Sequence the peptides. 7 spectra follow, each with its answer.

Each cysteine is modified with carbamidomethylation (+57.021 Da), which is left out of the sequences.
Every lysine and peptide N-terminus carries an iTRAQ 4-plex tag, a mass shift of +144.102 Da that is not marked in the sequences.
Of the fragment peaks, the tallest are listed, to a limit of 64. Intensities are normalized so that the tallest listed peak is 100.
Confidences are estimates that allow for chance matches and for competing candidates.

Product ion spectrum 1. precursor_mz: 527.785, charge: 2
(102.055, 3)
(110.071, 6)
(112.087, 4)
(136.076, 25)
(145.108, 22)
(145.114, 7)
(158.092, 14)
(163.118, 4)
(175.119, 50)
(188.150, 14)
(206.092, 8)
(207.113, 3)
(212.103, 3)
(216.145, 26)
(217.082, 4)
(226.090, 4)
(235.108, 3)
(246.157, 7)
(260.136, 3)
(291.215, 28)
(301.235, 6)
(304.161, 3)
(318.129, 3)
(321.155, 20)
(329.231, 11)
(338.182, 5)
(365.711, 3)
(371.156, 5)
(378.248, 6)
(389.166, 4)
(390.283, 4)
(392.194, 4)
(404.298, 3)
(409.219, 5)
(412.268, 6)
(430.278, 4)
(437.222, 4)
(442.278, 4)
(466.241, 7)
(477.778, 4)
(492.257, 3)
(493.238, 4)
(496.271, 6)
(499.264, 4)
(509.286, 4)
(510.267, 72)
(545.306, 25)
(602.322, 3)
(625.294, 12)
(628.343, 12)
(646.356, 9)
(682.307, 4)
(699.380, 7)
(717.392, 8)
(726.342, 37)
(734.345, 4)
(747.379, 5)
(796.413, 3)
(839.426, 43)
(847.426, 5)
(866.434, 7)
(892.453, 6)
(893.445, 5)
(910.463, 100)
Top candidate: AITDTAYR 99%
Ions assigned:
112.087 → immonium R-17
136.076 → immonium Y
145.108 → intact tag
158.092 → y1-17
175.119 → y1
188.150 → a1
207.113 → int. AY-28
216.145 → b1
217.082 → int. TD
235.108 → int. AY
301.235 → a2
318.129 → int. TDT
321.155 → y2-17
329.231 → b2
338.182 → y2
389.166 → int. TDTA
392.194 → y3-17
409.219 → y3
412.268 → b3-18
430.278 → b3
492.257 → y4-18
493.238 → y4-17
510.267 → y4
545.306 → b4
625.294 → y5
628.343 → b5-18
646.356 → b5
699.380 → b6-18
717.392 → b6
726.342 → y6
839.426 → y7

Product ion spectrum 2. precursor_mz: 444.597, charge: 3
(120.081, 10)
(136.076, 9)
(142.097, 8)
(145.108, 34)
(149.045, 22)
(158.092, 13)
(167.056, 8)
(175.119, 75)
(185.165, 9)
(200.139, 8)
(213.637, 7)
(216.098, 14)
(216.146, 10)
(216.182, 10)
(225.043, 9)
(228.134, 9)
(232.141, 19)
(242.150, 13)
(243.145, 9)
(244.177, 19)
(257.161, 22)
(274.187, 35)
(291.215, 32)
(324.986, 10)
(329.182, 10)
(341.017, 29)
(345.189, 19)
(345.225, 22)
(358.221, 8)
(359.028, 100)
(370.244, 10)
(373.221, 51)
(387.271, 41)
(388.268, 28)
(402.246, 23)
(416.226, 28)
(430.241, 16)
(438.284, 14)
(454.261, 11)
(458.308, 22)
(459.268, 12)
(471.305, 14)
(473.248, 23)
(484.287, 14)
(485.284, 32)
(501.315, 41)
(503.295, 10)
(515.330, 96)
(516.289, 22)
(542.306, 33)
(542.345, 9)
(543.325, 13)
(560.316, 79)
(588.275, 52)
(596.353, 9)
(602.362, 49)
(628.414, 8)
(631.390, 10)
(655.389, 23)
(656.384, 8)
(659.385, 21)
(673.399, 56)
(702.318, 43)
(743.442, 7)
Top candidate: SLGTGVATNLVR 99%
Ions assigned:
145.108 → intact tag
158.092 → y1-17
175.119 → y1
200.139 → int. NL-28
216.098 → int. TN
228.134 → int. NL
232.141 → b1
257.161 → y2-17
274.187 → y2
329.182 → int. TNL
345.225 → b2
370.244 → y3-17
387.271 → y3
402.246 → b3
484.287 → y4-17
485.284 → b4-18
501.315 → y4
503.295 → b4
542.306 → b5-18
560.316 → b5
602.362 → y5
631.390 → a6
655.389 → y6-18
659.385 → b6
673.399 → y6

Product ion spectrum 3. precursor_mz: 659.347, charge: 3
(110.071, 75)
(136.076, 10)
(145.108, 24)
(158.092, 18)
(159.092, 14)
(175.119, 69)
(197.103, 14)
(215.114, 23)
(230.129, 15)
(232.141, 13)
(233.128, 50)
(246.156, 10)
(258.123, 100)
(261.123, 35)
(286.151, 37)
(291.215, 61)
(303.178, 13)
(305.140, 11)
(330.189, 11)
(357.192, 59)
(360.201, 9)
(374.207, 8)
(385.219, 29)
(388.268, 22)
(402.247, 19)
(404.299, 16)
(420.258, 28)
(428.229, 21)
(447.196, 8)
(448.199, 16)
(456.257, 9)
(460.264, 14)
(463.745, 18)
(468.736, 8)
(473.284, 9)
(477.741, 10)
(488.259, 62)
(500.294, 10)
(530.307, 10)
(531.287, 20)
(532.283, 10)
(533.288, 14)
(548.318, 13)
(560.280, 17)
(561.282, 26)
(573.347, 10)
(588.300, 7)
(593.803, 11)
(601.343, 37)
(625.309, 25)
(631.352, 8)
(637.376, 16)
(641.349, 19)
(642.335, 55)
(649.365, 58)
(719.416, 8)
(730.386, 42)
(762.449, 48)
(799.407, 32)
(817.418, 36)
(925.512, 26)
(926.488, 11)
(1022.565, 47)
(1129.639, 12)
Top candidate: TNQIESHPYLTQEK 99%
Ions assigned:
110.071 → immonium H
136.076 → immonium Y
145.108 → intact tag
233.128 → int. PY-28
246.156 → b1
261.123 → int. PY
291.215 → y1
360.201 → b2
374.207 → int. PYL
402.247 → y2-18
420.258 → y2
460.264 → a3
468.736 → b7-18^2
477.741 → b7^2
488.259 → b3
530.307 → y3-18
531.287 → y3-17
548.318 → y3
573.347 → a4
601.343 → b4
631.352 → y4-18
649.365 → y4
730.386 → b5
762.449 → y5
799.407 → b6-18
817.418 → b6
925.512 → y6
1022.565 → y7

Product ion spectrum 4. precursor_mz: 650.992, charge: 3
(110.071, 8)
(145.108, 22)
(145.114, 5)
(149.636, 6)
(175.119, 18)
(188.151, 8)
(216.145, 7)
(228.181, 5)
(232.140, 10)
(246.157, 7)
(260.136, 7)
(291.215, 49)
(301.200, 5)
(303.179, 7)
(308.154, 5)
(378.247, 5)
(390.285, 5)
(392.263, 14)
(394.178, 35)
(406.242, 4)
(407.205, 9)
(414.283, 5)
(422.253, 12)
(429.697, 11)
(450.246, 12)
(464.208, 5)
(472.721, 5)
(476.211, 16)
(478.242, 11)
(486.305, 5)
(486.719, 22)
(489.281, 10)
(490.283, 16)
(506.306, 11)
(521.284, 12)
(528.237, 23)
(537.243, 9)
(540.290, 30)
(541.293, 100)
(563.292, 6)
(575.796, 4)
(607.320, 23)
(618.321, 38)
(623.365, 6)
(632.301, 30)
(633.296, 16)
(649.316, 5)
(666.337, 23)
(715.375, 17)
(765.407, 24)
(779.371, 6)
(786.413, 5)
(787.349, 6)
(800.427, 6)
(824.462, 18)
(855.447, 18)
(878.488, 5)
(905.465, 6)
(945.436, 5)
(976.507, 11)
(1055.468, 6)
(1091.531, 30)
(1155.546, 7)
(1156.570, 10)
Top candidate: FN(+0.98)AHGDANTIVCNTK 98%
Ions assigned:
110.071 → immonium H
145.108 → intact tag
291.215 → y1
308.154 → b4^2
392.263 → y2
394.178 → b6^2
407.205 → b2
429.697 → b7^2
450.246 → a3
478.242 → b3
486.719 → b8^2
489.281 → y3-17
506.306 → y3
528.237 → b9-18^2
537.243 → b9^2
649.316 → y4-17
666.337 → y4
765.407 → y5
787.349 → b6
878.488 → y6
1055.468 → b9-18

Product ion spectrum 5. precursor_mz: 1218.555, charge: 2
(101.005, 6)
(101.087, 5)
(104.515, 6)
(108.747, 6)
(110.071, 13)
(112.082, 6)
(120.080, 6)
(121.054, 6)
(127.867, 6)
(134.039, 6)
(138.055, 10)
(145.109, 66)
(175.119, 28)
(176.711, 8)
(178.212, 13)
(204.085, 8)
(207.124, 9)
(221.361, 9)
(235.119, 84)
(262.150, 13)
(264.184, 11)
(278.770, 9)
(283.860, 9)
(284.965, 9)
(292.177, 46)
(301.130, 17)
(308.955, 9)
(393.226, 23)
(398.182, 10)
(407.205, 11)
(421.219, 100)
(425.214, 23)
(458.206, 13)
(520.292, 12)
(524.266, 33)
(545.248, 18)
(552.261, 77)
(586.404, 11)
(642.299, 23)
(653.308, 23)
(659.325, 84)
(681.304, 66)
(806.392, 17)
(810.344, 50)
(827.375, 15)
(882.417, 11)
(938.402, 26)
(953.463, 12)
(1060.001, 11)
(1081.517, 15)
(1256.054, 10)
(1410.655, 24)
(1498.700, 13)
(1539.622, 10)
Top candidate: FEMEEQSPMTQFFPHYSR picked at isotope +1 99%
Ions assigned:
110.071 → immonium H
120.080 → immonium F
145.109 → intact tag
175.119 → y1
207.124 → int. PH-28
235.119 → int. PH
262.150 → y2
264.184 → a1
292.177 → b1
301.130 → int. HY
393.226 → a2
398.182 → int. PHY
407.205 → y3-18
421.219 → b2
425.214 → y3
458.206 → int. PMTQ
524.266 → a3
545.248 → y4-17
552.261 → b3
642.299 → y5-17
653.308 → a4
659.325 → y5
681.304 → b4
806.392 → y6
810.344 → b5
938.402 → b6
953.463 → y7
1081.517 → y8
1410.655 → y11

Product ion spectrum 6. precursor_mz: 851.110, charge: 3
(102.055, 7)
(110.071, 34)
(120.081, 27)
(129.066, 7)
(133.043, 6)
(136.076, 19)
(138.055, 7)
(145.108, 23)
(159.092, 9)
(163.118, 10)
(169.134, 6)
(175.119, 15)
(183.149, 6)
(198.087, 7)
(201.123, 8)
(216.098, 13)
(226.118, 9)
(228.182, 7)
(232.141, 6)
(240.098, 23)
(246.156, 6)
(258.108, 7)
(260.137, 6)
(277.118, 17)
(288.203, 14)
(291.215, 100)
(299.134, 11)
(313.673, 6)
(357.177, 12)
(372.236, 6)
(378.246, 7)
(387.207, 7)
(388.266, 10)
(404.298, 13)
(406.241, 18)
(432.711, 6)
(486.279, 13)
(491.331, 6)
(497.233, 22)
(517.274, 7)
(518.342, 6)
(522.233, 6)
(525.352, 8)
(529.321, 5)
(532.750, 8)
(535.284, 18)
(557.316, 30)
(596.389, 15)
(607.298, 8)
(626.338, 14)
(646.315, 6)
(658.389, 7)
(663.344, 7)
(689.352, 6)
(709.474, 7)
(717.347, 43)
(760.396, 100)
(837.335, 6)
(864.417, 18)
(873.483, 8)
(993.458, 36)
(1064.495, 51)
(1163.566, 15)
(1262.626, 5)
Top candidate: INNACFEAVVVTNTIPQEDK picked at isotope +1 98%
Ions assigned:
102.055 → immonium E
120.081 → immonium F
133.043 → immonium C(cam)
145.108 → intact tag
198.087 → int. TN-18
201.123 → int. VT
216.098 → int. TN
226.118 → int. PQ
240.098 → int. QE-18
258.108 → int. QE
277.118 → int. FE
291.215 → y1
372.236 → b2
406.241 → y2
486.279 → b3
517.274 → y3-18
529.321 → a4
535.284 → y3
557.316 → b4
646.315 → y4-17
663.344 → y4
689.352 → a5
717.347 → b5
760.396 → y5
864.417 → b6
873.483 → y6
993.458 → b7
1064.495 → b8
1163.566 → b9
1262.626 → b10

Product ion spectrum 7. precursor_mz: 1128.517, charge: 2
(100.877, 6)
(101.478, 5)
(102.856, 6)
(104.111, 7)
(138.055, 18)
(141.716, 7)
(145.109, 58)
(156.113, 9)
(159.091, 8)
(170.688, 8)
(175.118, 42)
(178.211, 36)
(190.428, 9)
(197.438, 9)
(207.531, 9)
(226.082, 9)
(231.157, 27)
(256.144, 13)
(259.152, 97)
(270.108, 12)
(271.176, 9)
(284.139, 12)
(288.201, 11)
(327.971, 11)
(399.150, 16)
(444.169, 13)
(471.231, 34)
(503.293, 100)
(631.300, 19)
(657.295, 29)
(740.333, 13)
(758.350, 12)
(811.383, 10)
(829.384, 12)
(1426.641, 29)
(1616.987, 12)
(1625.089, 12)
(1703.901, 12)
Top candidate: NPDGETAPWCYTTDSQLR picked at isotope +1 90%
Ions assigned:
145.109 → intact tag
159.091 → immonium W
175.118 → y1
231.157 → a1
256.144 → int. PW-28
259.152 → b1
270.108 → int. PDG
271.176 → y2-17
284.139 → int. PW
288.201 → y2
399.150 → int. PDGE
444.169 → int. PWC
471.231 → b3
503.293 → y4
657.295 → b5
740.333 → b6-18
758.350 → b6
829.384 → b7
1426.641 → y11

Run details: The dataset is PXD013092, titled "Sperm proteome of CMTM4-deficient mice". The material is from Mus musculus. Sample conditions: material: sperm; itraq mix: Cmtm4 knockout and wild type. The protein sample was treated with trypsin for digestion. The experiment used Q Exactive as its mass spectrometer.